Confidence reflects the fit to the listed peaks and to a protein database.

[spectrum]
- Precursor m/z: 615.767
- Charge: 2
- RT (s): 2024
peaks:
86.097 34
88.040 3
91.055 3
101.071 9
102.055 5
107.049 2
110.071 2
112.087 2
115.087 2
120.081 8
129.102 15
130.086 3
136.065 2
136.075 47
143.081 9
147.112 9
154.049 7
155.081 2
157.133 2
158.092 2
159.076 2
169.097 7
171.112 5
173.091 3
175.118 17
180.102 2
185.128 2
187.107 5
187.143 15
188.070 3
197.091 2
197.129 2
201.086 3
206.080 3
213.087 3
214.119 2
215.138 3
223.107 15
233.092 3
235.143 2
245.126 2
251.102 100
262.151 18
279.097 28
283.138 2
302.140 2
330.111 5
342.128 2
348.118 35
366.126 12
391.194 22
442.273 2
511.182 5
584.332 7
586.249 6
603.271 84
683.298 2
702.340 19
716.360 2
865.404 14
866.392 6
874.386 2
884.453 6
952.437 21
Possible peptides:
  DYSYVPDESR, probability 99%
Molecular formula: C53H75N13O21 | Monoisotopic mass: 1229.5200 Da | Bonds covered: 7 of 9 | Measured neutral mass: 1229.519 Da
Matched peaks: 175.118 -> y1 | 262.151 -> y2 | 391.194 -> y3 | 603.271 -> y5 | 302.140 -> y5++ | 702.340 -> y6 | 865.404 -> y7 | 952.437 -> y8 | 279.097 -> b2 | 366.126 -> b3 | 158.092 -> y1-NH3 | 245.126 -> y2-NH3 | 586.249 -> y5-NH3 | 348.118 -> b3-H2O | 511.182 -> b4-H2O | 88.040 -> a1 | 251.102 -> a2 | 197.129 -> internal VP | 213.087 -> internal PD | 342.128 -> internal PDE | 102.055 -> immonium E | 112.087 -> immonium R-NH3 | 136.075 -> immonium Y

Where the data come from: Enzyme: trypsin. Source instrument: Q Exactive.